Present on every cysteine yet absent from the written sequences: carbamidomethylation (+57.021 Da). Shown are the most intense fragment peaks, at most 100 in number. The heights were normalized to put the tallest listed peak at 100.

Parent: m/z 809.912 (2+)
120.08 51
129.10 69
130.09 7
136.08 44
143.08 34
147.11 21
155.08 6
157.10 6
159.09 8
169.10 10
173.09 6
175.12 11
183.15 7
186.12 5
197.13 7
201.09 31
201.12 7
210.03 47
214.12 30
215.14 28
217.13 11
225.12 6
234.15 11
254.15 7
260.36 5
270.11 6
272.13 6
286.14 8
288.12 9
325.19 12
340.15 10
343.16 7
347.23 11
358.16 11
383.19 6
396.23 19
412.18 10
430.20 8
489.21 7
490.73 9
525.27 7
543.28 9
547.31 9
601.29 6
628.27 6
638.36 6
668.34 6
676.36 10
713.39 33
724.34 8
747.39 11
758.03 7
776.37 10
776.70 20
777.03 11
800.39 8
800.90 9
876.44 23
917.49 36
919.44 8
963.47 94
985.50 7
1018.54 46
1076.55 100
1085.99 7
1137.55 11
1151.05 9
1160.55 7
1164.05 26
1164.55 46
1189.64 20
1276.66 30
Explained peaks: 147.11 is y1, 234.15 is y2, 347.23 is y3, 547.31 is y5, 676.36 is y6, 747.39 is y7, 876.44 is y8, 963.47 is y9, 1076.55 is y10, 1189.64 is y11, 1276.66 is y12, 143.08 is b2, 214.12 is b3, 343.16 is b4, 430.20 is b5, 543.28 is b6, 129.10 is y1-18, 130.09 is y1-17, 412.18 is b5-18, 525.27 is b6-18, 638.36 is b7-18, 186.12 is a3, 800.90 is p-18^2+, 272.13 is int(AAE), 288.12 is int(AES)
Match: AAAESLLSEAEAELSK
P(correct): 99%
Modifications: none
Calculated mass: 1617.8097 Da
Measured neutral mass: 1617.809 Da
Stretches of unproven order: A12-E13
Probably co-isolated: EIDMITGFPAAELGR, charge 2, m/z 810.41; its peaks: 175.12 is y1, 358.16 is b3, 489.21 is b4, 713.39 is y7, 917.49 is y9, 1018.54 is y10

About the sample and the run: Enzymatic digestion was performed using trypsin. Which instrument? Q Exactive.